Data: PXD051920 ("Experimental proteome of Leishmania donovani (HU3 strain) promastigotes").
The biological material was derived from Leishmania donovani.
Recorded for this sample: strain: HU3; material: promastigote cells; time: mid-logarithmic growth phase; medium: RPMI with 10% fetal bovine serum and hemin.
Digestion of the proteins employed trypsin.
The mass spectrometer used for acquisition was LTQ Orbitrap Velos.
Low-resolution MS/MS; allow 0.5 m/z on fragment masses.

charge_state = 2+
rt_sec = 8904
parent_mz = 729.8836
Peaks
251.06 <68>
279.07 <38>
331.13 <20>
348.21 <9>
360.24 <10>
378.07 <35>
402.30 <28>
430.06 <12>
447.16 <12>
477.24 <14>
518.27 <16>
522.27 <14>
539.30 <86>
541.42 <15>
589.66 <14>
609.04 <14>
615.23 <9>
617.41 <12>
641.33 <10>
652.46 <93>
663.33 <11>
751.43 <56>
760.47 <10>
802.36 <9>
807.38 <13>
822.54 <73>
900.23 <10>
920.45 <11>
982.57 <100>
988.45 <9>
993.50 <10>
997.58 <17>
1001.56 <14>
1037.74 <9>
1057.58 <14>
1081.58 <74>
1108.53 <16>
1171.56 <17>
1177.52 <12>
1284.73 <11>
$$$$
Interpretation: DYVVC(cam)AVLHNIR, probability 99%
Molecular formula: C64H103N19O18S; Precursor error: +5.3 ppm; Bond coverage: 10 of 11; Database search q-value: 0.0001; Observed mass: 1457.753 Da; Order not shown by the fragments: D1-Y2
Peak assignments:
m/z 251.06: a2
m/z 279.07: b2
m/z 360.24: b3-H2O
m/z 378.07: b3
m/z 402.30: y3
m/z 477.24: b4
m/z 522.27: y4-NH3
m/z 539.30: y4
m/z 541.42: y9 2+
m/z 652.46: y5
m/z 751.43: y6
m/z 807.38: b7
m/z 822.54: y7
m/z 920.45: b8
m/z 982.57: y8
m/z 1057.58: b9
m/z 1081.58: y9
m/z 1171.56: b10
m/z 1284.73: b11